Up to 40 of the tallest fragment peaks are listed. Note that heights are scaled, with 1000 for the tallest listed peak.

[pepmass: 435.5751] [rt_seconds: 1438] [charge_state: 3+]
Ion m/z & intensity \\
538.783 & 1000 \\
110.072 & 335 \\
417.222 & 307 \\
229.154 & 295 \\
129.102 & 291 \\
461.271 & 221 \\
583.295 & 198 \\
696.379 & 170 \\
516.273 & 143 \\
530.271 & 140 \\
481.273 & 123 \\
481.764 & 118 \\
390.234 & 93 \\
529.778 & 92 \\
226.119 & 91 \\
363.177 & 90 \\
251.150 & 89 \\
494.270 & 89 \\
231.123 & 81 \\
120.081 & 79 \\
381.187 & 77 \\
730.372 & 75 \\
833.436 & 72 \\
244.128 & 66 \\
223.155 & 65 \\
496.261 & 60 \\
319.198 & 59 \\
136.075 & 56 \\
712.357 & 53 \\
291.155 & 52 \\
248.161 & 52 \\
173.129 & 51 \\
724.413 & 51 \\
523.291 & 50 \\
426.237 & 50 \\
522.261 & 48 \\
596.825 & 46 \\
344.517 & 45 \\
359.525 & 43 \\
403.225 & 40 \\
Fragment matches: imm H (110.072), internal-HI-CO (223.155), b2-H2O (226.119), y2 (229.154), b2 (244.128), internal-HI (251.150), b5++ (291.155), b3-H2O (363.177), b3 (381.187), b8++ (481.764), b4 (494.270), internal-PRQN (496.261), b9-H2O++ (529.778), b9-NH3++ (530.271), b9++ (538.783), y6 (724.413)
Possible peptides:
1) DKHISPRQNPL | 99%
Modifications: none | Calculated monoisotopic mass: 1303.6997 Da | Explained intensity: 53% | Protein match: Stearoyl-CoA desaturase 5 (SCD5, Q86SK9) | Location: 251-261 | Precursor neutral mass: 1303.703 Da | Order not fixed by the main ion series: D1-K2, P6-Q8, P10-L11

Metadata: Taxonomy: Homo sapiens. Sample details: material: prefrontal cortex, sarkosyl-insoluble filament extract; clinical group: FTLD-TDP type C; extract: sarkosyl-insoluble, chymotrypsin digest; fraction: 2. Proteolytic enzyme: chymotrypsin. Instrument and fragmentation method: Q Exactive Plus, HCD.